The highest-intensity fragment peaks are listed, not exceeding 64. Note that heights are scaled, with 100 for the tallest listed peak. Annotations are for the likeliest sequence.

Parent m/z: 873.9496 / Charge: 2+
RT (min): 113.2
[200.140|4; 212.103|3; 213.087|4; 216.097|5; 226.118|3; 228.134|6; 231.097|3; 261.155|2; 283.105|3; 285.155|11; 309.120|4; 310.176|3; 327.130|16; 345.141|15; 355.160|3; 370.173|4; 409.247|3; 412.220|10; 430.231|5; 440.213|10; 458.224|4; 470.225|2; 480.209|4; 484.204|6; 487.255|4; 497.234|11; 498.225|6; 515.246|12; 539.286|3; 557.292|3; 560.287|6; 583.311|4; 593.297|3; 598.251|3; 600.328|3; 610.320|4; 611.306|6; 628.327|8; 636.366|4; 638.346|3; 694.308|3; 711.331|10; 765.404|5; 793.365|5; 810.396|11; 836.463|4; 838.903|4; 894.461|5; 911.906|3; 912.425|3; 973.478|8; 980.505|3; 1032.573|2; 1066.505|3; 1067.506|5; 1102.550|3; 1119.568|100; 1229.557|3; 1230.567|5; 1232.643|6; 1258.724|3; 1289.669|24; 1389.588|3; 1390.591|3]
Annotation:
internal NI-CO	200.14
b_2-H2O	213.09
internal TN	216.10
internal PQ	226.12
internal NI	228.13
b_2	231.10
internal NIG	285.16
y_2	310.18
b_3-H2O	327.13
b_3	345.14
internal PQE	355.16
y_3	409.25
a_4	430.23
b_4-H2O	440.21
b_4	458.22
internal PQEE	484.20
b_5-H2O	497.23
b_5-NH3	498.23
b_5	515.25
y_9++	560.29
b_6-H2O	610.32
b_6-NH3	611.31
b_6	628.33
y_5	636.37
internal PQEENL	711.33
y_6	765.40
y_7	894.46
y_9-NH3	1102.55
y_9	1119.57
y_10	1232.64
y_11	1289.67
Plausible peptides:
* ETNIGIPQEENLVYK, probability 99%
Formula: C77H123N19O27
Theoretical neutral mass: 1745.8836 Da
Intensity explained: 71%
Backbone bonds with an ion: 10 of 14
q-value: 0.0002
Taxon: Aquifex aeolicus
Precursor neutral mass: 1745.885 Da
Termini: one end was not made by the enzyme
Stretches of unproven order: E1-T2, P7-Q8, N11-L12, Y14-K15

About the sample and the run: The sample originates from Aquifex aeolicus. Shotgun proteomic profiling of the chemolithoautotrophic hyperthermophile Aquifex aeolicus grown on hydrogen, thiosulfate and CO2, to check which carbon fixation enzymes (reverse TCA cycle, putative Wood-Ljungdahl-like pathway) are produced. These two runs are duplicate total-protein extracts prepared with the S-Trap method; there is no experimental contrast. The sample: strain: VF5; material: cells; medium: SME mineral medium with thiosulfate under H2/CO2; time: late exponential phase; extract: total protein extract (5% SDS), S-Trap digestion. The protease here was trypsin. Fragmentation by HCD; spectra measured on Q Exactive.